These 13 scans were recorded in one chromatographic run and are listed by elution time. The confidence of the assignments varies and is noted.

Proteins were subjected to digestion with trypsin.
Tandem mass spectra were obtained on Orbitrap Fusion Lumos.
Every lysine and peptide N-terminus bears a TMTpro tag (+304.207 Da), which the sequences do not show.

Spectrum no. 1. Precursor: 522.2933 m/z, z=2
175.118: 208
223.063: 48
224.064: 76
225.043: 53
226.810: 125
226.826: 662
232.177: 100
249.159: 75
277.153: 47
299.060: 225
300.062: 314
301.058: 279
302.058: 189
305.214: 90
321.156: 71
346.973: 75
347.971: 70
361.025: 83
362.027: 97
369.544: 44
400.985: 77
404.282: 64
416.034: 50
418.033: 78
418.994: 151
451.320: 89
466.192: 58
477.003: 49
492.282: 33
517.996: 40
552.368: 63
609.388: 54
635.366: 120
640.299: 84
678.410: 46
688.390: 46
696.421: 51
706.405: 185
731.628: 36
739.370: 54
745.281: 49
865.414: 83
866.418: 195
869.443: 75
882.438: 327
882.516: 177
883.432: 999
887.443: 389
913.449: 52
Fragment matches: [(175.118, "y1"), (305.214, "cleaved tag"), (321.156, "y2-NH3"), (404.282, "b1"), (635.366, "b4"), (640.299, "y6"), (678.410, "a5"), (688.390, "b5-H2O"), (706.405, "b5")]
Likeliest peptide: VSGSAYR (90%)
Mods: only the fixed ones; Molecular formula: C39[13C]7H75N11[15N]2O14; Matched intensity: 14%; Stretches of unproven order: S2-S4

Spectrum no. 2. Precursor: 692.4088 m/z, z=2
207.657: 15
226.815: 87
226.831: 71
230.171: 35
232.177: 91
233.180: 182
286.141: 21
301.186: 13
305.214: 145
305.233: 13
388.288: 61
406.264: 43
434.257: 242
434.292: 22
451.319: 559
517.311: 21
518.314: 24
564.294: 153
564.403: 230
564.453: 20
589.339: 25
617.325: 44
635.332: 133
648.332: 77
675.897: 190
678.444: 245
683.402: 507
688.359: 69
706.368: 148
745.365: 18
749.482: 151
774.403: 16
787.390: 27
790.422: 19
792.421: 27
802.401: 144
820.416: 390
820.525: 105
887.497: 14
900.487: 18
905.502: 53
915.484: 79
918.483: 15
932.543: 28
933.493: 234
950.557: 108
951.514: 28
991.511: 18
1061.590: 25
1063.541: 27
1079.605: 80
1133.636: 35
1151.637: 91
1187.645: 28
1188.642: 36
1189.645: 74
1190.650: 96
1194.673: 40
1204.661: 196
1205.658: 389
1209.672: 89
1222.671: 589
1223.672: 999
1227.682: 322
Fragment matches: [(305.214, "cleaved tag"), (406.264, "a1"), (434.257, "b1"), (434.292, "y1-NH3"), (451.319, "y1"), (564.403, "y2"), (617.325, "b3-H2O"), (635.332, "b3"), (678.444, "y3"), (683.402, "precursor-H2O++"), (688.359, "b4-H2O"), (706.368, "b4"), (749.482, "y4"), (792.421, "a5"), (802.401, "b5-H2O"), (820.416, "b5"), (905.502, "a6"), (915.484, "b6-H2O"), (932.543, "y6-H2O"), (933.493, "b6"), (950.557, "y6")]
Likeliest peptide: ENSANIK (45%)

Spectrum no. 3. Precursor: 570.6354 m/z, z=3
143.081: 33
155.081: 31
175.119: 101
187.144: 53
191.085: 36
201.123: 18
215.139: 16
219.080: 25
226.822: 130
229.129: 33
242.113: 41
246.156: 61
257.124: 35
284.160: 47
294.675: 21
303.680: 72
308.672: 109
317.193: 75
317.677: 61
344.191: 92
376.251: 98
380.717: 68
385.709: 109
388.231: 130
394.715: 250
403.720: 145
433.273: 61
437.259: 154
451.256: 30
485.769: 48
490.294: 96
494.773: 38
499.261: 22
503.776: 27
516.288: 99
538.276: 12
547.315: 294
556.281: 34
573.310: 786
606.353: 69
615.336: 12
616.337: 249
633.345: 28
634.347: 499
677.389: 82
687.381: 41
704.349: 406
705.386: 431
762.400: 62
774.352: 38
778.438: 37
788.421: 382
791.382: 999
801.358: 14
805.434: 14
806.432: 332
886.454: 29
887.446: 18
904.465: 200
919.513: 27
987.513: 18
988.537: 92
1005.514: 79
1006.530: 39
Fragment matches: [(143.081, "internal AA"), (175.119, "y1"), (187.144, "internal TL-CO"), (191.085, "internal SM-CO"), (201.123, "internal LS"), (215.139, "internal TL"), (219.080, "internal SM"), (229.129, "y2-NH3"), (246.156, "y2"), (257.124, "internal GQA"), (317.193, "y3"), (376.251, "b1"), (388.231, "y4"), (433.273, "b2"), (490.294, "b3"), (499.261, "y5-NH3"), (516.288, "y5"), (547.315, "b4"), (556.281, "y6-NH3"), (573.310, "y6"), (606.353, "a5"), (616.337, "b5-H2O"), (634.347, "b5"), (677.389, "a6"), (704.349, "y7"), (705.386, "b6"), (774.352, "y8-NH3"), (778.438, "a7"), (788.421, "b7-H2O"), (791.382, "y8"), (806.432, "b7"), (886.454, "y9-H2O"), (887.446, "y9-NH3"), (904.465, "y9"), (919.513, "b8"), (988.537, "b9-H2O"), (1005.514, "y10")]
Likeliest peptide: AGGGSATLSMGQAAAR (99%)
Mods: only the fixed ones; Molecular formula: C63[13C]7H121N21[15N]2O24S; Matched intensity: 78%; Stretches of unproven order: none

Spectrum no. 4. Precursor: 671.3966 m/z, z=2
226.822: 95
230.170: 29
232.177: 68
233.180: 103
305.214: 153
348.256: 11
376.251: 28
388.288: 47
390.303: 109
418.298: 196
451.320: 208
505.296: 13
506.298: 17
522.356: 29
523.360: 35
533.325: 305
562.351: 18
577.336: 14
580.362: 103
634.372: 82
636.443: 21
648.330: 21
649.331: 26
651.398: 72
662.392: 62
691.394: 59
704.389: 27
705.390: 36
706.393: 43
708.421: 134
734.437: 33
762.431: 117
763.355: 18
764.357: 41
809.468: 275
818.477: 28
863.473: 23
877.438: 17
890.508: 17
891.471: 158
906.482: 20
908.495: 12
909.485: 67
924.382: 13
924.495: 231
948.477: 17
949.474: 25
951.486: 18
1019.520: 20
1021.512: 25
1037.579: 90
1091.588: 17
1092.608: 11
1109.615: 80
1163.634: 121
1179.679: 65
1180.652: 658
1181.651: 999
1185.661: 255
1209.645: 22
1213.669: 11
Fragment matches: [(305.214, "cleaved tag"), (390.303, "a1"), (418.298, "b1"), (451.320, "y1"), (533.325, "b2"), (562.351, "y2-H2O"), (580.362, "y2"), (634.372, "b3"), (651.398, "y3"), (662.392, "precursor-H2O++"), (691.394, "b4"), (708.421, "y4"), (734.437, "a5"), (762.431, "b5"), (809.468, "y5"), (863.473, "a6"), (891.471, "b6"), (906.482, "y6-H2O"), (924.495, "y6")]
Likeliest peptide: IDTGAEK (99%)
Mods: only the fixed ones; Molecular formula: C46[13C]14H102N10[15N]4O19; Matched intensity: 42%; Stretches of unproven order: none

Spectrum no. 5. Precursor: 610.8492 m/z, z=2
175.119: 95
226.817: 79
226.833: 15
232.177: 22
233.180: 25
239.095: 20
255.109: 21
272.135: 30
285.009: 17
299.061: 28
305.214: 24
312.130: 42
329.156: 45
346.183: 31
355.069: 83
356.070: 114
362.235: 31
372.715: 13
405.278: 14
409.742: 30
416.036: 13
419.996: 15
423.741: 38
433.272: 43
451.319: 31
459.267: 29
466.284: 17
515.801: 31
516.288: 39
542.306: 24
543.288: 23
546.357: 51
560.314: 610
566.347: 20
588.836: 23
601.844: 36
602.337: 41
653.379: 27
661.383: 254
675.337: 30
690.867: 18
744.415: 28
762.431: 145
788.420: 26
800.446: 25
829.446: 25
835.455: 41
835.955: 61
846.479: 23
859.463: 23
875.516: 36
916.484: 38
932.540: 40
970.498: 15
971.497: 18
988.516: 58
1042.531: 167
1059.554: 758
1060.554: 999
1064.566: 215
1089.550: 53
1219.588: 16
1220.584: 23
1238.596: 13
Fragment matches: [(175.119, "y1"), (272.135, "y2-NH3"), (305.214, "cleaved tag"), (329.156, "y3-NH3"), (346.183, "y3"), (362.235, "b1"), (405.278, "a2"), (433.272, "b2"), (459.267, "y4"), (542.306, "y5-H2O"), (543.288, "y5-NH3"), (546.357, "b3"), (560.314, "y5"), (601.844, "precursor-H2O++"), (602.337, "precursor-NH3++"), (661.383, "b4"), (675.337, "y6"), (744.415, "b5-H2O"), (762.431, "b5"), (788.420, "y7"), (859.463, "y8"), (875.516, "b6"), (932.540, "b7")]
Likeliest peptide: GALDTLGNR (99%)
Mods: only the fixed ones; Molecular formula: C45[13C]7H90N14[15N]2O17; Matched intensity: 34%; Stretches of unproven order: none

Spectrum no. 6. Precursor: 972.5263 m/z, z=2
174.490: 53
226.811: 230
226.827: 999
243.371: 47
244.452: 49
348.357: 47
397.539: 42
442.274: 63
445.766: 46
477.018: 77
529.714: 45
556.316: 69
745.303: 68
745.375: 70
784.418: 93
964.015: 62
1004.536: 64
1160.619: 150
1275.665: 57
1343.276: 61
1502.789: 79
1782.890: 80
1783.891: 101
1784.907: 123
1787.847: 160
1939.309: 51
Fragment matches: [(442.274, "b1"), (556.316, "b2"), (784.418, "b4"), (964.015, "precursor-NH3++"), (1004.536, "y9"), (1160.619, "y11"), (1275.665, "y12"), (1502.789, "y14")]
Likeliest peptide: HNIDGVIATNTTLDR (90%)
Mods: only the fixed ones; Molecular formula: C76[13C]7H139N23[15N]2O28; Matched intensity: 21%; Stretches of unproven order: G5-V6, I7-R15

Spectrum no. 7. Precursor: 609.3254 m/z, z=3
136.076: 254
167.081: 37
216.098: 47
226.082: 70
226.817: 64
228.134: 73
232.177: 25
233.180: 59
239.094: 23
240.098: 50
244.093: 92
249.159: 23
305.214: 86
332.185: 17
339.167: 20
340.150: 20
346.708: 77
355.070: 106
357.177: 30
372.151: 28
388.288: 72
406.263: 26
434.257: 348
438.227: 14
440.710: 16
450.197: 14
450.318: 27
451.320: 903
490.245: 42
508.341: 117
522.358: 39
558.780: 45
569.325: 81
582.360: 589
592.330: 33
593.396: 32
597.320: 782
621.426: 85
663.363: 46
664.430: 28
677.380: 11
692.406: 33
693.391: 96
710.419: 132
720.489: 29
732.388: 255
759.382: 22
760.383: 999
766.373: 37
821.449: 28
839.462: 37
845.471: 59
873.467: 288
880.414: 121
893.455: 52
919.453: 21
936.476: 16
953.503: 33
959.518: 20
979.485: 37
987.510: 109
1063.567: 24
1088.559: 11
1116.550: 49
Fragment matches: [(136.076, "imm(Y)"), (216.098, "internal NE-CO"), (226.082, "internal NE-H2O"), (228.134, "internal LN"), (244.093, "internal NE"), (305.214, "cleaved tag"), (339.167, "internal LNE-H2O"), (357.177, "internal LNE"), (372.151, "internal NEQ"), (406.263, "a1"), (434.257, "b1"), (451.320, "y1"), (569.325, "a2"), (582.360, "y2"), (597.320, "b2"), (692.406, "y3-H2O"), (693.391, "y3-NH3"), (710.419, "y3"), (732.388, "a3"), (760.383, "b3"), (821.449, "y4-H2O"), (839.462, "y4"), (845.471, "a4"), (873.467, "b4"), (936.476, "y5-NH3"), (953.503, "y5"), (959.518, "a5"), (987.510, "b5"), (1088.559, "a6"), (1116.550, "b6")]
Likeliest peptide: EYYLNEQMK (99%)
Mods: only the fixed ones; Molecular formula: C70[13C]14H130N14[15N]4O24S; Matched intensity: 79%; Stretches of unproven order: none
Likely interfering peptide: DVSATDLGVAAAK (3+, m/z 609.35): y2 522.358, y3 593.396, y4 664.430, b4 677.380, b6 893.455

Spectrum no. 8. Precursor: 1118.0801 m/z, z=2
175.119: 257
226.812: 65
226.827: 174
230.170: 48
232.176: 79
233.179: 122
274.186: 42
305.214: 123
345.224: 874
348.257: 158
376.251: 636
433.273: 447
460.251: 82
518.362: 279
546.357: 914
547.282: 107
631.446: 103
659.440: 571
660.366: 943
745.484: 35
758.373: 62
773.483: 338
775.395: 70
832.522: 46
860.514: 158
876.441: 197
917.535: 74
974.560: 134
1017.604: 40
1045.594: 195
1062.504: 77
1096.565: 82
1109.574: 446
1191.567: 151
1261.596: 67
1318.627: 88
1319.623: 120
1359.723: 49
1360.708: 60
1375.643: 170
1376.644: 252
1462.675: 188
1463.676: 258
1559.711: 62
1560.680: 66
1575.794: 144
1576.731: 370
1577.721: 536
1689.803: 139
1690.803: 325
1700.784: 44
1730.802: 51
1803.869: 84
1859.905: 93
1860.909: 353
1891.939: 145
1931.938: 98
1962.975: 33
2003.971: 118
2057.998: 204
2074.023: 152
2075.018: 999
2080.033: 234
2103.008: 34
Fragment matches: [(175.119, "y1"), (274.186, "y2"), (305.214, "cleaved tag"), (345.224, "y3"), (348.257, "a1"), (376.251, "b1"), (433.273, "b2"), (460.251, "y4"), (518.362, "a3"), (546.357, "b3"), (547.282, "y5"), (631.446, "a4"), (659.440, "b4"), (660.366, "y6"), (745.484, "a5"), (758.373, "y7-NH3"), (773.483, "b5"), (775.395, "y7"), (832.522, "a6"), (860.514, "b6"), (876.441, "y8"), (917.535, "b7"), (974.560, "b8"), (1017.604, "a9"), (1045.594, "b9"), (1062.504, "y10"), (1109.574, "precursor-NH3++"), (1261.596, "y13"), (1318.627, "y14"), (1319.623, "y14 iso1"), (1359.723, "b13"), (1375.643, "y15"), (1376.644, "y15 iso1"), (1462.675, "y16"), (1463.676, "y16 iso1"), (1575.794, "b15"), (1576.731, "y17"), (1577.721, "y17 iso1"), (1689.803, "y18"), (1859.905, "y20")]
Likeliest peptide: AGLINSGGAAGGETDLSDAVR (99%)
Mods: only the fixed ones; Molecular formula: C86[13C]7H156N26[15N]2O35; Matched intensity: 72%; Stretches of unproven order: A10-G11, G12-E13

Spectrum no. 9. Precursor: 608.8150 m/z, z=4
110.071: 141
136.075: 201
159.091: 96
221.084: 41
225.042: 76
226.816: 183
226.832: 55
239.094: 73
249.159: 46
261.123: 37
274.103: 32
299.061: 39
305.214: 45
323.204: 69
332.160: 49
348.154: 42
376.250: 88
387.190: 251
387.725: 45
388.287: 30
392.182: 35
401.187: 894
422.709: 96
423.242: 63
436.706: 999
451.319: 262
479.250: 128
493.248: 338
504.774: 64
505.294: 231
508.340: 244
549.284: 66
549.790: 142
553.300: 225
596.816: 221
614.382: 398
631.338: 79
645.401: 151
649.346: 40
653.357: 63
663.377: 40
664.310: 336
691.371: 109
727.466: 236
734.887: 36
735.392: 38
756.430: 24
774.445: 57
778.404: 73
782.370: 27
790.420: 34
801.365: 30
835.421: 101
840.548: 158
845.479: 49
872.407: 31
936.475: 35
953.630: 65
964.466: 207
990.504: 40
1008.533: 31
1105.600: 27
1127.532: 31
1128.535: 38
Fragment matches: [(110.071, "imm(H)"), (136.075, "imm(Y)"), (159.091, "imm(W)"), (274.103, "internal SGE"), (305.214, "cleaved tag"), (323.204, "y3++"), (332.160, "internal PYA"), (348.154, "internal SPY"), (376.250, "b1"), (387.725, "y4++"), (423.242, "y5++"), (451.319, "y1"), (504.774, "y6++"), (505.294, "b2"), (508.340, "y2"), (553.300, "y7++"), (596.816, "y8++"), (645.401, "y3"), (653.357, "y9++"), (663.377, "a3"), (691.371, "b3"), (734.887, "y10++"), (735.392, "y10++ iso1"), (756.430, "y4-H2O"), (774.445, "y4"), (778.404, "b4"), (835.421, "b5"), (845.479, "y5"), (936.475, "a6"), (964.466, "b6"), (1008.533, "y6"), (1105.600, "y7"), (1127.532, "b7"), (1128.535, "b7 iso1")]
Likeliest peptide: AEWSGEYISPYAEHGK (99%)
Mods: only the fixed ones; Molecular formula: C99[13C]14H164N22[15N]4O33; Matched intensity: 39%; Stretches of unproven order: none
Likely interfering peptide: EDDHAILIYK (3+, m/z 609.01): b2 549.284, y2 614.382, b3 664.310, y3 727.466, b4 801.365, y4 840.548, b5 872.407, y5 953.630

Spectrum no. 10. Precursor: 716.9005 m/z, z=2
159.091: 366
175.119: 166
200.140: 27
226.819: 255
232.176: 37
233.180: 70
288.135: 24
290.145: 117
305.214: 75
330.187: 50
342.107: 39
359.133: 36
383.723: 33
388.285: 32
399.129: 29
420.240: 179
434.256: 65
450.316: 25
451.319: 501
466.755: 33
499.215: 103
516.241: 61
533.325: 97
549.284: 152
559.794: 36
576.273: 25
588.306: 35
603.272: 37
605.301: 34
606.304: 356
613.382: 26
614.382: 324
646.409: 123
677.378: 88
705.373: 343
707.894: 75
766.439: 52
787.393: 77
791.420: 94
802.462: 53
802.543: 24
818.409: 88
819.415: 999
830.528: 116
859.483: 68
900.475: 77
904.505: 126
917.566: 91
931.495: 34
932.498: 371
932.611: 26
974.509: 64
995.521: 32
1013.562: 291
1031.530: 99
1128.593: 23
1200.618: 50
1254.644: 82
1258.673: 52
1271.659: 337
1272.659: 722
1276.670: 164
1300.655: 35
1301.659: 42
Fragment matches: [(175.119, "y1"), (290.145, "y2"), (305.214, "cleaved tag"), (420.240, "b1"), (499.215, "y4-NH3"), (516.241, "y4"), (533.325, "b2"), (603.272, "y5"), (646.409, "b3"), (707.894, "precursor-H2O++"), (787.393, "y7"), (830.528, "b5"), (900.475, "y8"), (917.566, "b6"), (1013.562, "y9"), (1258.673, "b9")]
Likeliest peptide: DLLALSPEDR (99%)
Mods: only the fixed ones; Molecular formula: C56[13C]7H106N14[15N]2O21; Matched intensity: 21%; Stretches of unproven order: A4-L5, P7-E8
Likely interfering peptide: EDGVNIWGDGSTYK (3+, m/z 717.04): y1 451.319, b2 549.284, b3 606.304, y2 614.382, b4 705.373, y4 802.462, b5 819.415, y5 859.483, b6 932.498, y6 974.509, y7 1031.530

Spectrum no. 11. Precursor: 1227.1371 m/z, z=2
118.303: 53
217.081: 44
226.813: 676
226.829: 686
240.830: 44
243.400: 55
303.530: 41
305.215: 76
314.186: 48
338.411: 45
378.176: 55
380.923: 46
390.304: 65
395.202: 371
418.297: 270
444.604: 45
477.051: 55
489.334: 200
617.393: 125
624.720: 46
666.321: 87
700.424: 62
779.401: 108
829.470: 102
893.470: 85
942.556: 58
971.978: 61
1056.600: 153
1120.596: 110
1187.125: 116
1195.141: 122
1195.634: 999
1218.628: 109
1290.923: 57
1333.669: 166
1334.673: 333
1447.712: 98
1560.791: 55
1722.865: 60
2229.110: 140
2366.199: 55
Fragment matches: [(305.215, "cleaved tag"), (378.176, "y3-NH3"), (390.304, "a1"), (395.202, "y3"), (418.297, "b1"), (489.334, "b2"), (617.393, "b3"), (666.321, "y6"), (700.424, "b4-CH4SO"), (779.401, "y7"), (829.470, "b5-CH4SO"), (893.470, "b5"), (942.556, "b6-CH4SO"), (1056.600, "b7-CH4SO"), (1120.596, "b7"), (1195.141, "precursor-CH4SO++"), (1218.628, "precursor-NH3++"), (1333.669, "y13"), (1447.712, "y14"), (1560.791, "y15")]
Likeliest peptide: LAQM(+15.99)EINPGGTLELGVDYGR (90%)
Mods: oxidation on M4; Molecular formula: C100[13C]7H174N26[15N]2O35S; Matched intensity: 40%; Stretches of unproven order: M4-E5, P8-E13, G15-D17, Y18-R20

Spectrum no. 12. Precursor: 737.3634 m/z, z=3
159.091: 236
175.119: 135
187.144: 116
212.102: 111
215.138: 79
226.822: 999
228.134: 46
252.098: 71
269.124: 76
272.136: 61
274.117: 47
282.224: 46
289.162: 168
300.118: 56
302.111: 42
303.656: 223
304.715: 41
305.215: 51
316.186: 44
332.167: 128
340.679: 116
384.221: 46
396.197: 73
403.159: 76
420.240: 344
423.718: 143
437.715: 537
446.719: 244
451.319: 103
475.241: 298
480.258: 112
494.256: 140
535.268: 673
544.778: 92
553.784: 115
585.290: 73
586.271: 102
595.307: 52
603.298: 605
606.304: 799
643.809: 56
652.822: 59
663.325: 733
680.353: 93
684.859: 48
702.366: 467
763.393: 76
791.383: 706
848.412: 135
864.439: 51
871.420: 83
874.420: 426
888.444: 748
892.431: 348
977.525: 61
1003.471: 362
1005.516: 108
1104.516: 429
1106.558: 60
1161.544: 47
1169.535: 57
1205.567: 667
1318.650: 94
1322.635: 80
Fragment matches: [(159.091, "imm(W)"), (175.119, "y1"), (187.144, "internal TL-CO"), (215.138, "internal TL"), (228.134, "internal VQ"), (272.136, "y2-NH3"), (274.117, "internal DW-CO"), (289.162, "y2"), (302.111, "internal DW"), (305.215, "cleaved tag"), (316.186, "internal TLT"), (403.159, "internal TDW"), (420.240, "b1"), (475.241, "y3"), (535.268, "b2"), (585.290, "y4-H2O"), (586.271, "y4-NH3"), (603.298, "y4"), (606.304, "b3"), (663.325, "b4"), (702.366, "y5"), (763.393, "a5"), (791.383, "b5"), (864.439, "a6"), (871.420, "y6-NH3"), (874.420, "b6-H2O"), (888.444, "y6"), (892.431, "b6"), (977.525, "a7"), (1003.471, "y7"), (1005.516, "b7"), (1104.516, "y8"), (1106.558, "b8"), (1205.567, "y9"), (1318.650, "y10"), (1322.635, "b10")]
Likeliest peptide: DDAGQTLTTDWVQWNR (99%)
Mods: only the fixed ones; Molecular formula: C90[13C]7H145N25[15N]2O32; Matched intensity: 70%; Stretches of unproven order: none

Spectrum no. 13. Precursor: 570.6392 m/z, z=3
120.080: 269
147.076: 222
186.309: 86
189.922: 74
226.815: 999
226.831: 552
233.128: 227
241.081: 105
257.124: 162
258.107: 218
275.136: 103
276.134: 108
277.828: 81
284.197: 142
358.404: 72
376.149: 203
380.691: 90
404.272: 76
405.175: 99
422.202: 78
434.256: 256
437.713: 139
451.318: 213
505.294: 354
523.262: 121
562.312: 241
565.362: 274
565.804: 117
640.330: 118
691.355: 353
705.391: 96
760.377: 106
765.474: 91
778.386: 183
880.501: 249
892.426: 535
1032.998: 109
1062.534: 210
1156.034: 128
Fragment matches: [(120.080, "imm(F)"), (147.076, "y1"), (257.124, "y2-H2O"), (258.107, "y2-NH3"), (275.136, "y2"), (276.134, "internal FQ"), (284.197, "internal IGI"), (405.175, "y3-NH3"), (422.202, "y3"), (434.256, "b1"), (505.294, "b2"), (562.312, "b3"), (691.355, "b4"), (705.391, "y6"), (760.377, "b5-H2O"), (778.386, "b5"), (892.426, "b6"), (1062.534, "b8")]
Likeliest peptide: EAGESNIGIIFQQ (99%)
Mods: only the fixed ones; Molecular formula: C69[13C]7H121N17[15N]2O25; Matched intensity: 48%; Stretches of unproven order: none